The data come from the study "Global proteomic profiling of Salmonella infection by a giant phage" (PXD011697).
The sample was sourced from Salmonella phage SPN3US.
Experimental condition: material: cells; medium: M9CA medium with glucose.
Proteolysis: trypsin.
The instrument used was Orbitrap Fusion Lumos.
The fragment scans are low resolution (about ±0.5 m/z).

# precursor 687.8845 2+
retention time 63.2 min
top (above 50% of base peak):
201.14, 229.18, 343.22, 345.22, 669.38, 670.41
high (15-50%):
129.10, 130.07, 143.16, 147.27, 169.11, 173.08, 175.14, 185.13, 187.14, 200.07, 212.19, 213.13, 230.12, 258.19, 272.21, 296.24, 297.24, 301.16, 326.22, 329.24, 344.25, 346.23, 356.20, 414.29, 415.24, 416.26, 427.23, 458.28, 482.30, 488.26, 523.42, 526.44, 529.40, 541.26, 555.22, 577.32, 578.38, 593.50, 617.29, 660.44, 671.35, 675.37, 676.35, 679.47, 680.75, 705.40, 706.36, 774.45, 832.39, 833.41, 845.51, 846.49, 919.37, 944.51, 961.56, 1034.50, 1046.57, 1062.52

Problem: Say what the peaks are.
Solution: 345.22 -> y3 +PTK | 458.28 -> y4 +L | 669.38 -> y6 +PN | 832.39 -> y7 +Y | 201.14 -> b2 +LS | 415.24 -> b4 +LT | 129.10 -> y1-H2O | 296.24 -> b3-H2O | 173.08 -> a2

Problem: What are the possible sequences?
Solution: LSLTQYPNLPTK (prob. 99%)

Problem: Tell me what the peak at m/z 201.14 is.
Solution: At m/z 201.14 the ion is b2, which denotes the first 2 residues (LS), charge 1+.

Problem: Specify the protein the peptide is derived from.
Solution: Putative virion structural protein 9 (SPN3US_0082, G5DEH5), residues 342 to 353.

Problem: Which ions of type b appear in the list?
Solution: b2 and b4.